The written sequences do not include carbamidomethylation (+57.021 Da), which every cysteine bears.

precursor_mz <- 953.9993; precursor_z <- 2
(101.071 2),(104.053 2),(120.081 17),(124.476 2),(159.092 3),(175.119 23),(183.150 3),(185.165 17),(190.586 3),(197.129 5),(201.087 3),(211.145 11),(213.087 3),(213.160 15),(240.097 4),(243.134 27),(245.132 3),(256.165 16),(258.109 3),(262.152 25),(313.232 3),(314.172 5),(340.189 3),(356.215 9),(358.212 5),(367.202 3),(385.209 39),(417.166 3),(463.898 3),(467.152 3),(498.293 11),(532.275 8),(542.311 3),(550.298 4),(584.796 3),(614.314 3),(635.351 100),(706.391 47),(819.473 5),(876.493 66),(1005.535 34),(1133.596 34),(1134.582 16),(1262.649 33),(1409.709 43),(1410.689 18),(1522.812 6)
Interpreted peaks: 175.119: y1 +R, 262.152: y2 +S, 635.351: y5 +PYL, 706.391: y6 +A, 819.473: y7 +L, 876.493: y8 +G, 1005.535: y9 +E, 1133.596: y10 +Q, 1262.649: y11 +E, 1409.709: y12 +F, 256.165: b3 +AAL, 385.209: b4 +E, 498.293: b5 +L, 358.212: y3-NH3, 367.202: b4-H2O, 240.097: internal-EQ-H2O, 243.134: internal-LE, 258.109: internal-EQ, 314.172: internal-ALE, 101.071: immonium Q, 120.081: immonium F
Rank 1: AALELFEQEGLAPYLSR
Confidence: near certain
PTMs: none | Monoisotopic mass: 1905.9836 Da | Precursor error: +0.2 ppm | Explained intensity: 78% | Backbone bonds with an ion: 12 of 16 | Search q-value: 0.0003 | Protein match: Bifunctional ligase/repressor BirA (birA, P06709) | Organism: Escherichia coli | Neutral mass: 1905.984 Da | Residues the ladder does not order: A1-L3, P13-L15

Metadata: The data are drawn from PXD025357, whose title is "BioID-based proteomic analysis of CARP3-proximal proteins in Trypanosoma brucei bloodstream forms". Taxon: Trypanosoma brucei. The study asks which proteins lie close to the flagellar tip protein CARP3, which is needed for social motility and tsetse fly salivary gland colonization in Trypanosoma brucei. Enzyme used for proteolysis: trypsin. Measured on Q Exactive. The peak lists were processed by MaxQuant, which moves fragments of known charge to their 1+ m/z.